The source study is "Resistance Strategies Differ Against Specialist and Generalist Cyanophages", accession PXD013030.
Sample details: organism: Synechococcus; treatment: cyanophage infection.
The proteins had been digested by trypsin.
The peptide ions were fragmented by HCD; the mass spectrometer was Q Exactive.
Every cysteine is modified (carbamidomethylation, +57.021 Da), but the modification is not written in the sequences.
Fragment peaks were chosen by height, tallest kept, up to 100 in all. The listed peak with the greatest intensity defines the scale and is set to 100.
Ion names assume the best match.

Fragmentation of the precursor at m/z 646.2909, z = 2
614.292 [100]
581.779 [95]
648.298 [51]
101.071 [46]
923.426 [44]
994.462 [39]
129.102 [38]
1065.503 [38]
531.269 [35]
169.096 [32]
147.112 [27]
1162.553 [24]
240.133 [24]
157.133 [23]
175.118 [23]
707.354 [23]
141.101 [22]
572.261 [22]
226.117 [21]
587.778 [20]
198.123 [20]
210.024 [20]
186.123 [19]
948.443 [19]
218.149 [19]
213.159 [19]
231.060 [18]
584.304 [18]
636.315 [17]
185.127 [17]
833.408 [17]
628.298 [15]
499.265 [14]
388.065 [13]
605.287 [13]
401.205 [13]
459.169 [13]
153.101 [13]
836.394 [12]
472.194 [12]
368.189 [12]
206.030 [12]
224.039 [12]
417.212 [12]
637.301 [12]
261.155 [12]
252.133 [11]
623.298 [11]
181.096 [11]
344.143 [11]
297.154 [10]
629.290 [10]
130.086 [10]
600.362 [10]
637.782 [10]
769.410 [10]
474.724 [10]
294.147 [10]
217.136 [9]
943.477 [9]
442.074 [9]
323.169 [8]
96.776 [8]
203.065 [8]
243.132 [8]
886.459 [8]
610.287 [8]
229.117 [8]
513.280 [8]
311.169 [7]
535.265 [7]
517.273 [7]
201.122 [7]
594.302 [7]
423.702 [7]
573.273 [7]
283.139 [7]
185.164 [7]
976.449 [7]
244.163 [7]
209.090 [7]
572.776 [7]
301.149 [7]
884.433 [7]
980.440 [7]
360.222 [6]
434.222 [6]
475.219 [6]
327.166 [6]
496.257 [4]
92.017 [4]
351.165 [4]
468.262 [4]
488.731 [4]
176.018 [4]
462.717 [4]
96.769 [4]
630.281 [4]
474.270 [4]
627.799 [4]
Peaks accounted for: y1 (147.112), y2 (294.147), y5 (648.298), y7 (833.408), y7 2+ (417.212), y8 (948.443), y8 2+ (474.724), y9 2+ (531.269), b2 (231.060), b3 (344.143), b4 (459.169), y1-H2O (129.102), y1-NH3 (130.086), y5-CH4SO (584.304), y7-CH4SO (769.410), y9-CH4SO 2+ (499.265), a2 (203.065), precursor-CH4SO 2+ (614.292), precursor-NH3 2+ (637.782), immonium Q (101.071)
Call: DDLDGKPEQM[Oxidation]K (prob. 99%)
Molecular formula: C52H86N14O22S; Mass error: -6.9 ppm; Bonds covered: 6 of 10; Residues whose order the peaks leave open: G5-K6, P7-Q9